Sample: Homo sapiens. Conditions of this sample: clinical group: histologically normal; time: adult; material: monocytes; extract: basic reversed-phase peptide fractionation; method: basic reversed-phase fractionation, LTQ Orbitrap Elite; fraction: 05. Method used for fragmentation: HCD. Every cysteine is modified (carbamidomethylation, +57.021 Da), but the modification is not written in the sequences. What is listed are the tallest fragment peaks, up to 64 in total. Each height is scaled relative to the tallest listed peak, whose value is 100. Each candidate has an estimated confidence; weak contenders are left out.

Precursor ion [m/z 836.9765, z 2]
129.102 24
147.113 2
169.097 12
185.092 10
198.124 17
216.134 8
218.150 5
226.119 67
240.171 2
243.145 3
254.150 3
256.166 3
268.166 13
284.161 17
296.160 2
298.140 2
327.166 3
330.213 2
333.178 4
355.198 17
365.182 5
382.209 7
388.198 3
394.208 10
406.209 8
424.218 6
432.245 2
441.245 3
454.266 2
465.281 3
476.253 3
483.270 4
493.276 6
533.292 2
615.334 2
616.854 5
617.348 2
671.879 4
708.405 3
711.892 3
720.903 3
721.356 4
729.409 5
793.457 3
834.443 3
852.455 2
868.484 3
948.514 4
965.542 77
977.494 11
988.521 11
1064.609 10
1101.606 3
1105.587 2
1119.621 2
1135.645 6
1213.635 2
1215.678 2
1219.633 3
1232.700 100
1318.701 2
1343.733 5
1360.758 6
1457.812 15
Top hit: SKPQPAVPPRPSADLI
How sure: 99%
Modified residues: none; Formula: C75H125N21O22; Calculated mass: 1671.9308 Da; Cleavages seen: 9 of 15; Observed mass: 1671.938 Da; Order taken from the database: P9-R10, P11-I16
Marked peaks: 169.097 (PA internal) | 185.092 (PS internal) | 198.124 (b(2)-H2O) | 216.134 (b(2)) | 226.119 (PQ internal) | 268.166 (PAV internal) | 296.160 (b(3)-NH3) | 394.208 (PQPA internal) | 424.218 (b(4)-NH3) | 441.245 (b(4)) | 483.270 (y(9)++) | 493.276 (PQPAV internal) | 615.334 (y(6)) | 616.854 (y(12)++) | 671.879 (y(13)-H2O++) | 708.405 (b(7)) | 729.409 (y(14)++) | 793.457 (y(15)++) | 868.484 (y(8)) | 948.514 (y(9)-NH3) | 965.542 (y(9)) | 1064.609 (y(10)) | 1135.645 (y(11)) | 1215.678 (y(12)-NH3) | 1232.700 (y(12)) | 1343.733 (y(13)-NH3) | 1360.758 (y(13)) | 1457.812 (y(14))